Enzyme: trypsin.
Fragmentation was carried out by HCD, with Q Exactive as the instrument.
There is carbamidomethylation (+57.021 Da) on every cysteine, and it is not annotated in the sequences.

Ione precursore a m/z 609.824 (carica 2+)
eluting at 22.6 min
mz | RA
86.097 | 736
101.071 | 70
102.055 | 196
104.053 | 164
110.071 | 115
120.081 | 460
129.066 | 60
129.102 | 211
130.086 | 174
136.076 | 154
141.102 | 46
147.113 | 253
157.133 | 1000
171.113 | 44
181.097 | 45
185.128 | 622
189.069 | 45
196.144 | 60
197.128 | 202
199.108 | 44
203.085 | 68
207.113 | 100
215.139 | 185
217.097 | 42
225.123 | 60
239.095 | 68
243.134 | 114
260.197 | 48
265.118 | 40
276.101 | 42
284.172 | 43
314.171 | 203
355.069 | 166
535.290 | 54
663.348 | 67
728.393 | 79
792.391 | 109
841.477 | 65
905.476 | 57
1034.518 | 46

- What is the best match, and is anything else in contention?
  - ALEIEQM(+15.99)QLK, probability 99%

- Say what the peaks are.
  [(86.097, "imm(L/I)"), (101.071, "imm(Q)"), (102.055, "imm(E)"), (104.053, "imm(M)"), (129.102, "y(1)-H2O"), (130.086, "y(1)-NH3"), (147.113, "y(1)"), (157.133, "a(2)"), (185.128, "b(2)"), (215.139, "LE-CO internal"), (225.123, "LE-H2O internal"), (243.134, "LE internal"), (260.197, "y(2)"), (276.101, "QM(+15.99) internal"), (314.171, "b(3)"), (535.290, "y(4)"), (663.348, "y(5)"), (728.393, "y(6)-CH4SO"), (792.391, "y(6)"), (841.477, "y(7)-CH4SO"), (905.476, "y(7)"), (1034.518, "y(8)")]

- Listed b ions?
  b2 and b3.

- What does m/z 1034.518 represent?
  m/z 1034.518 = y(8); the last 8 residues (EIEQMQLK), charge 1+.